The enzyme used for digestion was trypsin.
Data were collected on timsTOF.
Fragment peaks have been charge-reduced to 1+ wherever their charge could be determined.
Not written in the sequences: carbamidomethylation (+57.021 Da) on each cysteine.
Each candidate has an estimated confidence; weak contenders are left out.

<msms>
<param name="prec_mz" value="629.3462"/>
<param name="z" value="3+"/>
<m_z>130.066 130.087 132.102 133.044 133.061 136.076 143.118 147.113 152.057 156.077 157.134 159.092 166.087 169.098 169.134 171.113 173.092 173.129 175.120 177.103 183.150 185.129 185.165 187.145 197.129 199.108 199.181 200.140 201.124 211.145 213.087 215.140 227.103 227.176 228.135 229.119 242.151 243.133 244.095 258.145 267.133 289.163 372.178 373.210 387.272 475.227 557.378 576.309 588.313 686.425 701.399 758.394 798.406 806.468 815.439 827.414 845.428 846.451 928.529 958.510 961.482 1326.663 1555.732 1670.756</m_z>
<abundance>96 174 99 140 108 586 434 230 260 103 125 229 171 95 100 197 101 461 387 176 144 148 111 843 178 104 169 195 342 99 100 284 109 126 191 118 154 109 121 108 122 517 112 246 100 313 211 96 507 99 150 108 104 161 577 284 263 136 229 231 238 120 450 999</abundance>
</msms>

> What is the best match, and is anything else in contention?
* GGHPPAIQSLINLLADNR	very high

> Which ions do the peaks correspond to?
y1: 175.120
y2: 289.163
y4: 475.227
y5: 588.313
y6: 701.399
b8: 758.394
y7-NH3: 798.406
y7: 815.439
b9-H2O: 827.414
b9: 845.428
y8: 928.529
b10: 958.510

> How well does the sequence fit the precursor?
Calc. m/z 629.3463, error -0.1 ppm.

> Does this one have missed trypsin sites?
Zero missed sites.

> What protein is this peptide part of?
Nuclear receptor coactivator 5 (Ncoa5, Q91W39), residues 336 to 353.